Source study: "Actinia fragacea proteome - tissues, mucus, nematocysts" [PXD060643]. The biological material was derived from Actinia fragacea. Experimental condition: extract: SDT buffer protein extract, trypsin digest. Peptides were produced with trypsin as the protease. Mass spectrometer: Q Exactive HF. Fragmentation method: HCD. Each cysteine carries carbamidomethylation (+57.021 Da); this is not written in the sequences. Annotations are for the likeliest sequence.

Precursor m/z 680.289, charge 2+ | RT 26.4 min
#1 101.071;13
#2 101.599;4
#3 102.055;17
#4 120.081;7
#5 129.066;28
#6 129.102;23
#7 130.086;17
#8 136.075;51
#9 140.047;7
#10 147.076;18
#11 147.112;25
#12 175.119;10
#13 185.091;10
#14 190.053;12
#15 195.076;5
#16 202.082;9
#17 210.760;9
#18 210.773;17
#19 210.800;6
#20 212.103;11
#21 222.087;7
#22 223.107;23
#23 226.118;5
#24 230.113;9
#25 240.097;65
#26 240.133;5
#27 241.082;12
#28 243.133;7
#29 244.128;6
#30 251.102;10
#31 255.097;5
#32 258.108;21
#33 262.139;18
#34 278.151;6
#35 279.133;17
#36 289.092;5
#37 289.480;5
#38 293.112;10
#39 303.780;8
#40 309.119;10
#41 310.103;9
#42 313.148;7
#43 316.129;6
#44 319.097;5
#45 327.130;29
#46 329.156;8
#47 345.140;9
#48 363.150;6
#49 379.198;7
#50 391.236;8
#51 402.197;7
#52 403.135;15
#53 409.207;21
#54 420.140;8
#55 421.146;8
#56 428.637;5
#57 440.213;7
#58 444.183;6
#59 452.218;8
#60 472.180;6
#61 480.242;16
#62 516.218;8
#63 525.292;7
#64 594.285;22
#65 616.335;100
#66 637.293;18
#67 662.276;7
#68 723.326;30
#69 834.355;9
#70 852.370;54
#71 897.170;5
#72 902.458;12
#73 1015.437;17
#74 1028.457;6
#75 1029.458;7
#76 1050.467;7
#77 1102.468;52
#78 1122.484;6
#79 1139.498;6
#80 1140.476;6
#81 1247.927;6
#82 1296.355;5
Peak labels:
147.112 → y1 +K
262.139 → y2 +D
409.207 → y3 +F
480.242 → y4 +A
594.285 → y5 +N
723.326 → y6 +E
852.370 → y7 +E
1015.437 → y8 +Y
1102.468 → y9 +S
258.108 → b2 +EQ
345.140 → b3 +S
129.102 → y1-H2O
130.086 → y1-NH3
244.128 → y2-H2O
834.355 → y7-H2O
240.097 → b2-H2O
241.082 → b2-NH3
327.130 → b3-H2O
102.055 → a1
230.113 → a2
223.107 → internal-SY-CO
251.102 → internal-SY
293.112 → internal-YE
101.071 → Q immonium
120.081 → F immonium
136.075 → Y immonium
Proposed peptide: EQSYEENAFDK, probability 99%
Chemical formula: C58H82N14O24; Monoisotopic mass: 1358.5626 Da; Bonds covered: 9 of 10; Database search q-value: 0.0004; Protein match: Metalloendopeptidase (LOC116308604, A0A6P8JEU5); Protein positions: 28-38; Observed mass: 1358.563 Da